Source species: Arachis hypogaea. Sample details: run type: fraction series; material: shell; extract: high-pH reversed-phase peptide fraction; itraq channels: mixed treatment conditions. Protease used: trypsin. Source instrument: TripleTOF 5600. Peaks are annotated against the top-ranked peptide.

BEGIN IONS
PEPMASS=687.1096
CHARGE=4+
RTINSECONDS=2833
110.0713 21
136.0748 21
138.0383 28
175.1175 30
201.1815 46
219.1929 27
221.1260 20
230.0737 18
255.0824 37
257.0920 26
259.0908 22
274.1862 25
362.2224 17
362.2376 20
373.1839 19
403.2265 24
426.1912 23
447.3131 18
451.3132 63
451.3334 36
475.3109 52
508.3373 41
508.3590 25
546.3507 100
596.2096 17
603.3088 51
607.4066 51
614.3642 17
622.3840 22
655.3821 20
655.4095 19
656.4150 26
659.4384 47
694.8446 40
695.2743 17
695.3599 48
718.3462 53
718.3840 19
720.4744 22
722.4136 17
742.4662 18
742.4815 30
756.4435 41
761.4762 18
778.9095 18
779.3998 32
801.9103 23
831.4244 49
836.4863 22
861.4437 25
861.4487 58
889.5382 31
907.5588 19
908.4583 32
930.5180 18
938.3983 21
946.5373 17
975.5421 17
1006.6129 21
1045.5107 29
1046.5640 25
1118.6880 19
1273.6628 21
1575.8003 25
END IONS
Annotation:
| m/z | ion |
|---|---|
| 451.3132 | y1 +K[iTRAQ8plex] |
| 508.3373 | y2 +G |
| 655.4095 | y3 +F |
| 756.4435 | y4 +T |
| 975.5421 | b6 |
| 1046.5640 | b7 +A |
| 695.3599 | b10²⁺ +LDD |
| 1575.8003 | b12 +VS |
| 779.3998 | b12-H2O²⁺ |
| 110.0713 | imm. H |
Top hit: [iTRAQ8plex]-ASHFN[Deamidated]IALDDVSITSLTFGK[iTRAQ8plex] (prob. 55%) or [iTRAQ8plex]-ASHFNIALDDVSITSLTFGK[iTRAQ8plex] selected as M+1 (prob. 15%) or another sequence or form (prob. 30%)
The extra dalton could be deamidation or an isotope peak.